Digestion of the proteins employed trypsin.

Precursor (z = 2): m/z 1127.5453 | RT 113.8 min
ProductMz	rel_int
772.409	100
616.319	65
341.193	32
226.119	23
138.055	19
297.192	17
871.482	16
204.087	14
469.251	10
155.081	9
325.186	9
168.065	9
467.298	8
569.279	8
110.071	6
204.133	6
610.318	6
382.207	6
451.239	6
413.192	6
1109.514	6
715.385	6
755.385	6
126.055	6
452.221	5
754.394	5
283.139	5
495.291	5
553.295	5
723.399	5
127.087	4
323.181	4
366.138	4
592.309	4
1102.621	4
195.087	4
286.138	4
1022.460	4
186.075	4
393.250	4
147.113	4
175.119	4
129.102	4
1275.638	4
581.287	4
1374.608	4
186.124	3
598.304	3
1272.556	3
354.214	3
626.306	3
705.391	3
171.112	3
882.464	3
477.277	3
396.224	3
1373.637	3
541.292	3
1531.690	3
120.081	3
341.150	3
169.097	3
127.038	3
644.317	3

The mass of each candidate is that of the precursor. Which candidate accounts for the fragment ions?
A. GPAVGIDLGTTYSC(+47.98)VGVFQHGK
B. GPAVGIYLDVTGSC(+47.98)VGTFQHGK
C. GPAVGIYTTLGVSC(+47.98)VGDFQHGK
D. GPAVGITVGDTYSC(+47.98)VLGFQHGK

The answer is A, GPAVGIDLGTTYSC(+47.98)VGVFQHGK.

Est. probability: 0.90
Assignments: 110.071 H immonium, 120.081 F immonium, 127.087 a2, 129.102 y1-18, 147.113 y1, 155.081 b2, 169.097 int(PA), 171.112 int(AV), 186.124 y2-18, 195.087 int(HG), 204.133 y2, 226.119 b3, 286.138 int(GID), 297.192 a4, 323.181 y3-18, 325.186 b4, 341.193 y3, 354.214 a5, 382.207 b5, 413.192 int(FQH), 451.239 y4-18, 452.221 y4-17, 467.298 a6, 469.251 y4, 477.277 b6-18, 495.291 b6, 553.295 int(PAVGID), 592.309 b7-18, 610.318 b7, 616.319 y5, 705.391 b8-18, 715.385 y6, 723.399 b8, 755.385 y7-17, 772.409 y7, 871.482 y8, 1022.460 y9, 1109.514 y10, 1272.556 y11, 1531.690 y14